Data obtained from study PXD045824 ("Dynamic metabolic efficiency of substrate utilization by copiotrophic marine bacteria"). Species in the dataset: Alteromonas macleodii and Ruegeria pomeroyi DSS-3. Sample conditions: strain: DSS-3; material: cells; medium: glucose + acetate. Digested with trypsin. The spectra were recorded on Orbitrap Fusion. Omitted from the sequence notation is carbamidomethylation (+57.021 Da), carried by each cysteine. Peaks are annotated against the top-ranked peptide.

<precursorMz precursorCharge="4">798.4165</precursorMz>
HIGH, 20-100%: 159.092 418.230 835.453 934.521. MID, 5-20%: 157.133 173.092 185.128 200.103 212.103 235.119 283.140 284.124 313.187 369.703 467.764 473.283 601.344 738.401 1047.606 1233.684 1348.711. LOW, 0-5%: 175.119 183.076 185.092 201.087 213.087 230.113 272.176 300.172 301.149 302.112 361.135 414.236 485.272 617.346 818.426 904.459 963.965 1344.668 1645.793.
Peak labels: 175.12 is y1 +R | 473.28 is y4 +ANI | 601.34 is y5 +Q | 738.40 is y6 +H | 369.70 is y6++ | 835.45 is y7 +P | 418.23 is y7++ | 934.52 is y8 +V | 467.76 is y8++ | 1047.61 is y9 +I | 1233.68 is y10 +W | 617.35 is y10++ | 1348.71 is y11 +D | 904.46 is y16++ | 185.13 is b2 +LA | 313.19 is b3 +Q | 414.24 is b4 +T | 485.27 is b5 +A | 818.43 is y7-NH3 | 157.13 is a2 | 173.09 is internal TA | 183.08 is internal AE-H2O | 200.10 is internal AQ | 201.09 is internal AE | 212.10 is internal QT-H2O | 230.11 is internal QT | 235.12 is internal PH | 272.18 is internal WI-CO | 283.14 is internal AQT-H2O | 300.17 is internal WI | 301.15 is internal AQT | 302.11 is internal DW | 361.14 is internal SSAD | 159.09 is immonium W
Interpretation: LAQTAETALDKAGLSSADVDWIVPHQANIR
P(correct): 90%
Modified residues: none
Precursor mass error: -1.5 ppm
Intensity explained: 94%
Bond coverage: 14 of 29
Organism: Ruegeria pomeroyi
Residues whose order the peaks leave open: L1-A2, E6-L14, S15-V19, A27-I29